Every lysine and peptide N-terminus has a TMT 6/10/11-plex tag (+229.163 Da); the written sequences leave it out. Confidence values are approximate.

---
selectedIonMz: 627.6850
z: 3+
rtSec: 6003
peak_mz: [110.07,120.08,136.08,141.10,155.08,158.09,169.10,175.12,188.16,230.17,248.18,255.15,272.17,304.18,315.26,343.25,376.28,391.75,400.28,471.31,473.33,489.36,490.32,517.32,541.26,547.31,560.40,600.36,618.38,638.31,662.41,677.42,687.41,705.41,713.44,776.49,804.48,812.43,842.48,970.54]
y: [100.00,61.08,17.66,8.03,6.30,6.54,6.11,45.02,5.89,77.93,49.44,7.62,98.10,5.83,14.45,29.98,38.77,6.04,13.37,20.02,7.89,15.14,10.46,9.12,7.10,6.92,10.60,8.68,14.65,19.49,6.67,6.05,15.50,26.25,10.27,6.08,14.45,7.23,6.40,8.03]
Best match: IQFSVPAPPSQLDPR, firm
Modifications: only the fixed ones; Chemical formula: C83[13C]4H138N21[15N]O24; Mass error: -1.4 ppm; Backbone bonds with an ion: 8 of 14; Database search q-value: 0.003; Protein: Protein phosphatase 1 regulatory subunit 1B (PPP1R1B, Q9UD71); Location: 9-23; Protein's organism: Homo sapiens; Measured neutral mass: 1880.033 Da; Order not fixed by the main ion series: P6-P8, P9-D13
Peak identities: imm. F (120.08) | int. PA-28 (141.10) | y1-17 (158.09) | int. PA (169.10) | y1 (175.12) | intact tag (230.17) | y2-17 (255.15) | y2 (272.17) | a1 (315.26) | b1 (343.25) | b2 (471.31) | int. PSQLD (541.26) | b3 (618.38) | int. PPSQLD (638.31) | a4 (677.42) | b4-18 (687.41) | b4 (705.41) | a5 (776.49) | b5 (804.48) | y7 (812.43)
Looks chimeric with: LEAGLEQVHLALK [z=3] - y1 (376.28) | y2 (489.36) | y3 (560.40) | b4 (600.36) | b5 (713.44) | b6 (842.48) | b7 (970.54)

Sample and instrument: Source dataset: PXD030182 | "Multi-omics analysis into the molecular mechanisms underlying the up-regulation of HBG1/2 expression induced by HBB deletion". The sample is from Homo sapiens. Sample details: strain: HUDEP2; material: cells; mixed conditions: wild type and HBB knockout. Digested with trypsin. The measurements used LTQ Orbitrap as the mass spectrometer and HCD for fragmentation.